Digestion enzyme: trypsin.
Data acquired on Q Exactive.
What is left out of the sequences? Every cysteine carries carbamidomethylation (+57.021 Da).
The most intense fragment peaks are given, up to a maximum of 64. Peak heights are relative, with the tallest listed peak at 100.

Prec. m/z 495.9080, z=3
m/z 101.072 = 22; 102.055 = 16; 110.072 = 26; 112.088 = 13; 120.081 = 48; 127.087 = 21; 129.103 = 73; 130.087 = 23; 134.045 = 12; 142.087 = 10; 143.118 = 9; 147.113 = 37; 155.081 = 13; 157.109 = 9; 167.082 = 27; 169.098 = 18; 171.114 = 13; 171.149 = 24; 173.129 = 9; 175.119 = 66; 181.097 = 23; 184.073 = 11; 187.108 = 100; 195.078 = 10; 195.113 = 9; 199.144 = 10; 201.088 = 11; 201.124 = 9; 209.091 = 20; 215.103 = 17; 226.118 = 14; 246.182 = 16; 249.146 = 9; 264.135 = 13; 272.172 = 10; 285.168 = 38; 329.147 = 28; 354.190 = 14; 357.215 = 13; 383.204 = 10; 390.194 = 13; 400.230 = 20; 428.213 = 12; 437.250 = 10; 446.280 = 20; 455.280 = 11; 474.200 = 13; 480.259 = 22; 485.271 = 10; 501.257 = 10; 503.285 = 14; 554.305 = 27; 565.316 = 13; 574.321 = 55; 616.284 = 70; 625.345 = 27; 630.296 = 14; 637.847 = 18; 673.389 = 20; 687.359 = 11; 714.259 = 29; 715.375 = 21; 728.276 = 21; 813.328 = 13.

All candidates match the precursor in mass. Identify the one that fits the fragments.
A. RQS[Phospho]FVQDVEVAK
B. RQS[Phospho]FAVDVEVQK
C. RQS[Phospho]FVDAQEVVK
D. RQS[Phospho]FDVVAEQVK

RQS[Phospho]FDVVAEQVK, choice D.

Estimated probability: 99%
Identified fragments:
147.113  y1
246.182  y2
503.285  y4
574.321  y5
673.389  y6
285.168  b2
714.259  b5
813.328  b6
129.103  y1-18
130.087  y1-17
357.215  y3-17
485.271  y4-18
354.190  b3-98
501.257  b4-98
616.284  b5-98
329.147  internal-AEQ
428.213  internal-VAEQ
101.072  imm Q
102.055  imm E
112.088  imm R-17
120.081  imm F